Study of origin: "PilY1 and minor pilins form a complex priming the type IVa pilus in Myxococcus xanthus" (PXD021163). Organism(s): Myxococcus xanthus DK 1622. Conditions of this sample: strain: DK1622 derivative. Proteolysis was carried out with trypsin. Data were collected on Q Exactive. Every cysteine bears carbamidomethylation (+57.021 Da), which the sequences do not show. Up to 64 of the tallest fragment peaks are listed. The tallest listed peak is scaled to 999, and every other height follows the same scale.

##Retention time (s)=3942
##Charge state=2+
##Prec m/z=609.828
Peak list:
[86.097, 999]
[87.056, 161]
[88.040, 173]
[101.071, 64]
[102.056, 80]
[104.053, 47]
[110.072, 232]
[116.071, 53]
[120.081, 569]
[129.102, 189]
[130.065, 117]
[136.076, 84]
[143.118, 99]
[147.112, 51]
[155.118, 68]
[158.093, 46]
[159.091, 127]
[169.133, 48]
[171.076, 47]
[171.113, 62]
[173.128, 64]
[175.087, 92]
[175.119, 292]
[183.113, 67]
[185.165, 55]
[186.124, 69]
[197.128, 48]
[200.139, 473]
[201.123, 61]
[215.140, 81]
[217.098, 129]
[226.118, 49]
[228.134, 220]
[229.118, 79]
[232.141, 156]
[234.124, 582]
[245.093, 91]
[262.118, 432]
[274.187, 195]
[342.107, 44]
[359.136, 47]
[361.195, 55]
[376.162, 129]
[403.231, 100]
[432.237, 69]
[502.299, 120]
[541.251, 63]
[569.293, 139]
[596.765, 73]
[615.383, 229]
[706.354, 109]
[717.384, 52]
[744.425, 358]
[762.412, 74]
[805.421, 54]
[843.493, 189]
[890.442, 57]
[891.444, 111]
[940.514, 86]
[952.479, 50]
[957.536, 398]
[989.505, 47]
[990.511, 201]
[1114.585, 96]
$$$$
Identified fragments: {"175.119": "y1", "274.187": "y2", "403.231": "y3", "502.299": "y4", "615.383": "y5", "744.425": "y6", "843.493": "y7", "957.536": "y8", "262.118": "b2", "376.162": "b3", "158.093": "y1-NH3", "940.514": "y8-NH3", "245.093": "b2-NH3", "359.136": "b3-NH3", "87.056": "a1", "234.124": "a2", "201.123": "internal VE-CO", "229.118": "internal VE", "86.097": "Imm-L/I", "102.056": "Imm-E", "120.081": "Imm-F"}
Best match: NFNVELVEVR (prob. 99%)
Calculated monoisotopic mass: 1217.6404 Da | Explained intensity: 55% | Cleavages seen: 8 of 9 | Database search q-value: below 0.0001 | Source protein: Sigma-54 factor interaction domain-containing protein (MXAN_7393, Q1CVS3) | Precursor neutral mass: 1217.641 Da | Order not fixed by the main ion series: N1-F2